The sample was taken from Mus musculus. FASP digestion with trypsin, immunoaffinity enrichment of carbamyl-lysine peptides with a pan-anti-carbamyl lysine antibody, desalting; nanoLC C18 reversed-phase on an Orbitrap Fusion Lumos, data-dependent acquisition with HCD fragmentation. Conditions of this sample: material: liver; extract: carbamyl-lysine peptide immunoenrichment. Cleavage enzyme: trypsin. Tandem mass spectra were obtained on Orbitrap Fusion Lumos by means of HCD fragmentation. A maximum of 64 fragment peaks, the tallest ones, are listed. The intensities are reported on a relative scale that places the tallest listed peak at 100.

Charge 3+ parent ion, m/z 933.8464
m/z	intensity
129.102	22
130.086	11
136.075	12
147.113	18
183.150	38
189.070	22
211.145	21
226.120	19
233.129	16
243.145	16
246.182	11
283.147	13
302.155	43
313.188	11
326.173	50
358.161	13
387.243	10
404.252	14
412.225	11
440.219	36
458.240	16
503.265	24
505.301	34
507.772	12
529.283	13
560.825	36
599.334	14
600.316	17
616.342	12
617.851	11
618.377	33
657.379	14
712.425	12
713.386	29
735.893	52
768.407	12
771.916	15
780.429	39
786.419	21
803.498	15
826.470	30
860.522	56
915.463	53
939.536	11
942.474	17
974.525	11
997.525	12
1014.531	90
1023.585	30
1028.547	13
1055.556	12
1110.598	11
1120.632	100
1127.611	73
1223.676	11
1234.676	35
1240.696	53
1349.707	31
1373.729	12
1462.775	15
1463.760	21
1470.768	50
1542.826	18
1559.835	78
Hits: {"MGLINKEEVLLPLDNPYGK(cam)ITGTVK": "good, 90%"}
Chemical formula: C126H211N31O38S
Calculated mass: 2798.5252 Da
Precursor mass error: -2.8 ppm
Bonds covered: 21 of 24
Measured neutral mass: 2798.517 Da
Order not shown by the fragments: M1-G2, I4-N5, G22-T23
Matched peaks:
129.102  y1-H2O
130.086  y1-NH3
136.075  immonium Y
147.113  y1
183.150  internal LP-CO
189.070  b2
211.145  internal LP
243.145  internal NK
246.182  y2
302.155  b3
326.173  internal PLD
358.161  internal EEV
404.252  y4
458.240  b8^2
503.265  internal PYGK(cam)
505.301  y5
507.772  b9^2
529.283  b5
560.825  y10^2
616.342  internal PYGK(cam)I
617.851  y11^2
618.377  y6
657.379  b6
768.407  b7-H2O
771.916  y14-NH3^2
780.429  y14^2
786.419  b7
803.498  y7
860.522  y8
915.463  b8
1014.531  b9
1023.585  y9
1110.598  b10-NH3
1120.632  y10
1127.611  b10
1223.676  b11-NH3
1234.676  y11
1240.696  b11
1349.707  y12
1462.775  y13
1542.826  y14-NH3
1559.835  y14